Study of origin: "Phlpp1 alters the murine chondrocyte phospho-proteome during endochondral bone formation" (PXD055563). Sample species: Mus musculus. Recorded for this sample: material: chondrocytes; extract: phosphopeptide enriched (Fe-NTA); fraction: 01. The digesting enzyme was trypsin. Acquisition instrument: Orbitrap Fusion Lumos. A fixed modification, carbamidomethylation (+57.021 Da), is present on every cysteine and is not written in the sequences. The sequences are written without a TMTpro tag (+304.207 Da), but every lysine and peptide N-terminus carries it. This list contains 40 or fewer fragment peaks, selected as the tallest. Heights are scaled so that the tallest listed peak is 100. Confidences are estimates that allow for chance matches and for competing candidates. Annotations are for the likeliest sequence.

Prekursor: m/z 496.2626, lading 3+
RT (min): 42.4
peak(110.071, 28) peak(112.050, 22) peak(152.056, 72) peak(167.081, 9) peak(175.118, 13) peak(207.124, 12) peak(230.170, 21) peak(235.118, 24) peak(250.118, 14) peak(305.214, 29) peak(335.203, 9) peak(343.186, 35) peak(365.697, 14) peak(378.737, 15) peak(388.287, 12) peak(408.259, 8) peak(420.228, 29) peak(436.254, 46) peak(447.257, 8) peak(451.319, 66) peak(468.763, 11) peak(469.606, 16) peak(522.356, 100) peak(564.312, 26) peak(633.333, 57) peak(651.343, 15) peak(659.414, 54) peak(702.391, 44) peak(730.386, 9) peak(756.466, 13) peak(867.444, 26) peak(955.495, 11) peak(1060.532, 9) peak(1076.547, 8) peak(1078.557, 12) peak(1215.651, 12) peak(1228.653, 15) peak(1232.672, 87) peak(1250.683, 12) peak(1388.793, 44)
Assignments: y(1)+ +K = 451.32, y(2)+ +A = 522.36, y(3)+ +H = 659.41, y(4)+ +P = 756.47, y(4)++ = 378.74, b(1)+ +M = 436.25, b(2)+ +Q = 564.31, b(3)-H3PO4+ = 633.33, b(4)-H3PO4+ = 730.39, b(5)-H3PO4+ = 867.44, a(1)+ = 408.26, PH-CO internal = 207.12, PH internal = 235.12, immonium H = 110.07, whole tag = 305.21
What it could be:
  MQS[Phospho]PHAK | 99%
PTMs: phosphorylation on S3
Chemical formula: C49[13C]14H106N13[15N]4O19PS
Theoretical neutral mass: 1485.7660 Da
Bonds covered: 6 of 6
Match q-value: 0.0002
Taxon: Mus musculus
Measured neutral mass: 1485.766 Da